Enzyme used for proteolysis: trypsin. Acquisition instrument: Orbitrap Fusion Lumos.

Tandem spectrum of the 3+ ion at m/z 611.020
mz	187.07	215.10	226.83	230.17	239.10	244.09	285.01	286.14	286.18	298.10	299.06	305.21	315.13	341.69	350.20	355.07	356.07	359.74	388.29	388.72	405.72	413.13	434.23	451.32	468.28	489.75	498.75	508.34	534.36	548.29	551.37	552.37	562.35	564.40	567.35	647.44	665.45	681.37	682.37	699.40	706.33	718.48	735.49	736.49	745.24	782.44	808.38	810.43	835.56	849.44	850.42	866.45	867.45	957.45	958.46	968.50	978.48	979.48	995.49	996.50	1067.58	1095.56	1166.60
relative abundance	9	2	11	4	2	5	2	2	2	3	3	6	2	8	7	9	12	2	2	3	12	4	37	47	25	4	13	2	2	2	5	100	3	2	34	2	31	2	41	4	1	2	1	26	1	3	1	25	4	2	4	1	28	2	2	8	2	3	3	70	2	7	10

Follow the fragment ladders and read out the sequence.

The 3+ precursor ion, m/z 611.020, has neutral mass 1830.038 Da.

y fragments, read from the C-terminus, starting with one water and one proton (19.018):
y1 451.32: +432.30 = K(+304.21)
y2 552.37: +101.05 = T
y3 665.45: +113.08 = L/I
y4 736.49: +71.04 = A
y5 835.56: +99.07 = V
Subtract the last y ion from the whole peptide (MH+): 995.49 = a gap that this step does not resolve

Series: b; read from: N-terminus; start: a proton (1.007):
b1 468.28: +467.27 = Y with the terminal +304.21
b2 567.35: +99.07 = V
b3 682.37: +115.02 = D
b4 810.43: +128.06 = Q
b5 867.45: +57.02 = G
b6 996.50: +129.05 = E
b7 1095.56: +99.06 = V
b8 1166.60: +71.04 = A
Remaining mass between the last b ion and MH+ - H2O: 646.43 = a gap that this step does not resolve

The match is [TMTpro]-YVDQGEVAITK[TMTpro] (calculated mass 1830.038 Da). Note that the steps do not separate L from I.

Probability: 0.99
Peak assignments: 187.07 is GE internal; 215.10 is VD internal; 244.09 is DQ internal; 286.14 is GEV internal; 286.18 is AIT internal; 305.21 is whole tag; 315.13 is QGE internal; 359.74 is y(4)-18(2+); 451.32 is y(1); 468.28 is b(1); 534.36 is y(2)-18; 552.37 is y(2); 567.35 is b(2); 647.44 is y(3)-18; 665.45 is y(3); 682.37 is b(3); 718.48 is y(4)-18; 736.49 is y(4); 782.44 is a(4); 810.43 is b(4); 835.56 is y(5); 849.44 is b(5)-18; 850.42 is b(5)-17; 867.45 is b(5); 968.50 is a(6); 978.48 is b(6)-18; 979.48 is b(6)-17; 996.50 is b(6); 1067.58 is a(7); 1095.56 is b(7); 1166.60 is b(8)